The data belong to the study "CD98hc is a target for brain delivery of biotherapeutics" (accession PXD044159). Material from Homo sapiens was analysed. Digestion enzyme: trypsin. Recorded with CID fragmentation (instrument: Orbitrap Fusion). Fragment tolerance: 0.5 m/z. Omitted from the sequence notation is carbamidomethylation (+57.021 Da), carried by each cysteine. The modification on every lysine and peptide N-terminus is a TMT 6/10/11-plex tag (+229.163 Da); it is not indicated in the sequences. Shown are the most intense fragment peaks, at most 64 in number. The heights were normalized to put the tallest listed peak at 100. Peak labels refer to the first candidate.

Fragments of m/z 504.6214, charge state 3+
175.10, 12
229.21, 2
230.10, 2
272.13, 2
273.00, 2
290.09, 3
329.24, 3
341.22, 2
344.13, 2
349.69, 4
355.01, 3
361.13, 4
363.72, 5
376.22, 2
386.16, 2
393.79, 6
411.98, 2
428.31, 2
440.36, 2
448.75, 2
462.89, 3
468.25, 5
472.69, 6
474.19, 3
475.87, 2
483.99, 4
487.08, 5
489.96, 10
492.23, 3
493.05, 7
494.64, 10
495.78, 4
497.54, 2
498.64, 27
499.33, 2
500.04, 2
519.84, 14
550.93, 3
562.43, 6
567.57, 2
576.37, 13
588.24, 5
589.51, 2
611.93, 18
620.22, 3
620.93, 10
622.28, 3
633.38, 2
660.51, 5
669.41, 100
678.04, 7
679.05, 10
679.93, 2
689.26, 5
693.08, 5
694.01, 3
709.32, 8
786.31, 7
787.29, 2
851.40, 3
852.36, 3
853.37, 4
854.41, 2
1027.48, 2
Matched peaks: y1 175.10 | y2 290.09 | y3 361.13 | y7^2+ 393.79 | b7^2+ 462.89 | b2-NH3 468.25 | y4 474.19 | p-H2O^3+ 498.64 | b8^2+ 519.84 | b9^2+ 576.37 | y5 588.24 | b10^2+ 611.93 | b4-NH3 622.28 | b11^2+ 669.41 | y6 689.26 | b5-NH3 709.32 | y7 786.31 | y7 13C 787.29 | y10 1027.48
Proposed peptide: RVPGSPTNLAN(+0.98)R
ID confidence: almost certain
PTMs: deamidation on N11
Theoretical neutral mass: 1510.8419 Da
Precursor error: +0.3 ppm
Matched intensity: 58%
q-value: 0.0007
From protein: Basement membrane-specific heparan sulfate proteoglycan core protein (HSPG2, P98160)
Protein positions: 3708-3719
Order not shown by the fragments: R1-V2, P3-S5